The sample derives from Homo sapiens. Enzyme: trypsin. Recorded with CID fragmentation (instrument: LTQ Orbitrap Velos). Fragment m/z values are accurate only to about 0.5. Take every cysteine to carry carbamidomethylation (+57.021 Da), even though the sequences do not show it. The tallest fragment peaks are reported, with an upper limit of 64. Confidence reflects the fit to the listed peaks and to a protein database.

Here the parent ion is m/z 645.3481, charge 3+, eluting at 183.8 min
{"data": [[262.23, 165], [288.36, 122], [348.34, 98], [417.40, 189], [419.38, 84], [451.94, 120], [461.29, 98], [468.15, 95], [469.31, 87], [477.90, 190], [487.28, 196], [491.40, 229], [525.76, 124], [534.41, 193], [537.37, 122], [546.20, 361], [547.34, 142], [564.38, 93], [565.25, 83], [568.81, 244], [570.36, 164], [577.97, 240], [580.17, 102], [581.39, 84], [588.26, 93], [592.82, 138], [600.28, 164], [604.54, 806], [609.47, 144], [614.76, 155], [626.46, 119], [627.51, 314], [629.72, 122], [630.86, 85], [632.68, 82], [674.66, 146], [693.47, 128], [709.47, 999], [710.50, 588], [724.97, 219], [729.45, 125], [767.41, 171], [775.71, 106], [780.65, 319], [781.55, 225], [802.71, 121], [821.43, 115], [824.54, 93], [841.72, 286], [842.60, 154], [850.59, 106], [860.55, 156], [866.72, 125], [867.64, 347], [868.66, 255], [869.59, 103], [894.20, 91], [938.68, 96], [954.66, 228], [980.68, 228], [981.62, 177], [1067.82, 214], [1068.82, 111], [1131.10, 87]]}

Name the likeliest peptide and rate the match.
DSGNILQLIISAYEELR
Confidence: 0.99

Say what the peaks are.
{"y2": 288.36, "y3": 417.40, "y4": 546.20, "y5": 709.47, "y6": 780.65, "y7": 867.64, "y8": 980.68, "y15(2+)": 866.72, "b5": 487.28, "b6": 600.28, "b8": 841.72, "b9": 954.66, "b9(2+)": 477.90, "b10": 1067.82, "b10(2+)": 534.41, "b11(2+)": 577.97, "y7-NH3": 850.59, "y5+i": 710.50, "b8+i": 842.60, "y8+i": 981.62, "b10+i": 1068.82}